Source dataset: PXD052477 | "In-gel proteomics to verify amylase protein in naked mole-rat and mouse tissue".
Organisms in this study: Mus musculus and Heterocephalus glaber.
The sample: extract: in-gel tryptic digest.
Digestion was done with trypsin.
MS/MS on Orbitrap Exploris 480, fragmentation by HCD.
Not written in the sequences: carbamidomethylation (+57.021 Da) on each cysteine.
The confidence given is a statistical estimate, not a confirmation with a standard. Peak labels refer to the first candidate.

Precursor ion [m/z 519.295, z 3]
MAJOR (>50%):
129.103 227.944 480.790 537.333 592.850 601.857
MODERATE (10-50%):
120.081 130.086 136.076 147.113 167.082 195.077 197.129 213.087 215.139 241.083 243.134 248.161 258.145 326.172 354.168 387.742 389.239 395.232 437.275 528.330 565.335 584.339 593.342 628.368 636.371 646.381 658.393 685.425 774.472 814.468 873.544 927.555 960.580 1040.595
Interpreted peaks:
147.113 → y1
389.239 → y3
646.381 → y5
774.472 → y6
387.742 → y6 2+
873.544 → y7
437.275 → y7 2+
960.580 → y8
480.790 → y8 2+
537.333 → y9 2+
601.857 → y10 2+
658.393 → y11 2+
241.083 → b2
354.168 → b3
129.103 → y1-H2O
130.086 → y1-NH3
258.145 → y2-H2O
628.368 → y5-H2O
528.330 → y9-H2O 2+
592.850 → y10-H2O 2+
593.342 → y10-NH3 2+
213.087 → a2
326.172 → a3
215.139 → internal-EL-CO
243.134 → internal-EL
Rank 1: (pyro)-QELELSVKKELEK (90%)
Matched intensity: 77% | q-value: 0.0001 | Measured neutral mass: 1554.863 Da | Order not shown by the fragments: Q1-E2, K9-E10, L11-E12